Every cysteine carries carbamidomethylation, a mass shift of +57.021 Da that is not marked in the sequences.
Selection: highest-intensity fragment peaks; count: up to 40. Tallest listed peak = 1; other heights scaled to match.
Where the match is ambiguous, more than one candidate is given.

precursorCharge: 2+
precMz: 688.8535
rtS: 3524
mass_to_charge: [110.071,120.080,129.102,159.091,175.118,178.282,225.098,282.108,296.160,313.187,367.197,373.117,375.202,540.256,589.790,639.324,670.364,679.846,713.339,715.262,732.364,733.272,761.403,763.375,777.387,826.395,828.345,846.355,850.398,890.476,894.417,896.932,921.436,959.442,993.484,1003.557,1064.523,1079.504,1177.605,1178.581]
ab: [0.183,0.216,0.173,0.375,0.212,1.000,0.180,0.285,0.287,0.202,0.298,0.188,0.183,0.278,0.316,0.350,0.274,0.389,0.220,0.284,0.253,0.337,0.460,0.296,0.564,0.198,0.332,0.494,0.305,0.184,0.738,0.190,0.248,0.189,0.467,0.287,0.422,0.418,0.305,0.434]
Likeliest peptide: QALAVMSCEVLR
Assignment confidence: very high
Chemical formula: C57H101N17O18S2
Calculated monoisotopic mass: 1375.6952 Da
Matched intensity: 28%
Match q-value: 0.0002
Protein match: Coronin-7 (CORO7, P57737)
Location: 318-329
Taxon: Homo sapiens
Measured neutral mass: 1375.692 Da
Ion assignments: 175.118: y1, 763.375: y6, 894.417: y7, 993.484: y8, 1064.523: y9, 1177.605: y10, 313.187: b3, 296.160: b3-NH3, 367.197: b4-NH3, 679.846: precursor-H2O++

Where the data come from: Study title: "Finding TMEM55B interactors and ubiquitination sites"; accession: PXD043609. Origin (species): Homo sapiens. The digestion used trypsin. Mass spectrometer Orbitrap Fusion Lumos, fragmentation HCD.